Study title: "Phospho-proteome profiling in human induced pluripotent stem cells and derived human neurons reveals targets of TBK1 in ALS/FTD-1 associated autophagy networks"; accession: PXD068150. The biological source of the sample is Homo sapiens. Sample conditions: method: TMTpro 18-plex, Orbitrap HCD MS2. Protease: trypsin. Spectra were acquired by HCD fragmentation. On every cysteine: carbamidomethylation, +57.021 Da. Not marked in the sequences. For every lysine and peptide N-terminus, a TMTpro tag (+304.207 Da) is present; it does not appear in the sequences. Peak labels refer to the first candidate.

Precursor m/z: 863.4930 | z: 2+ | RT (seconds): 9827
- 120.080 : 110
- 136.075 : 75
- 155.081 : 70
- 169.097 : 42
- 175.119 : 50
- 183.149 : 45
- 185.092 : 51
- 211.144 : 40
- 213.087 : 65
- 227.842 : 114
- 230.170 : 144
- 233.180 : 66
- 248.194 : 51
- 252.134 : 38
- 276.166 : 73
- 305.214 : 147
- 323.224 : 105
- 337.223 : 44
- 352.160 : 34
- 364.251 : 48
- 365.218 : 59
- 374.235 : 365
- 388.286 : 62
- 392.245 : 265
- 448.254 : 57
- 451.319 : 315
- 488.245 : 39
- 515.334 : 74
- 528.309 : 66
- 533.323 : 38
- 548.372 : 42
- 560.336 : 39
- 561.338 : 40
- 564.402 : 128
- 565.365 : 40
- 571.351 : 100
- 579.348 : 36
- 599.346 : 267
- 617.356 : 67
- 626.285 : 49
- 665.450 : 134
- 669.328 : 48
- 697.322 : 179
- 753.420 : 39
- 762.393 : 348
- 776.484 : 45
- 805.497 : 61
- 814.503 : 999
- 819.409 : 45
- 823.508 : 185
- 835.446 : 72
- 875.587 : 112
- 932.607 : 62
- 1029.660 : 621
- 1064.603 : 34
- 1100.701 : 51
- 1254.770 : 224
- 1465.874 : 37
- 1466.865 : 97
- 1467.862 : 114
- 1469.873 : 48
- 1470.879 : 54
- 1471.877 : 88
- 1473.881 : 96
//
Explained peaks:
mz,ion
451.319,y1 +K
564.402,y2 +L
665.450,y3 +T
875.587,y5 +PL
932.607,y6 +G
1029.660,y7 +P
515.334,y7 2+
1100.701,y8 +A
1254.770,y10 +PG
626.285,b3 +S(+79.97)PG
697.322,b4 +A
528.309,b3-H3PO4
599.346,b4-H3PO4
753.420,b6-H3PO4
1064.603,b9-H3PO4
669.328,a4
814.503,p-H3PO4 2+
155.081,internal PG
169.097,internal AP
183.149,internal PL-CO
211.144,internal PL
252.134,internal PGP
365.218,internal PGPL
579.348,internal PGPLTL
305.214,cleaved tag
Proposed sequence: S(+79.97)PGAPGPLTLK (99%)
Modified residues: phosphorylation on S1; Bonds covered: 8 of 10; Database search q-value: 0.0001; Source protein: Zyxin (ZYX, Q15942); Species: Homo sapiens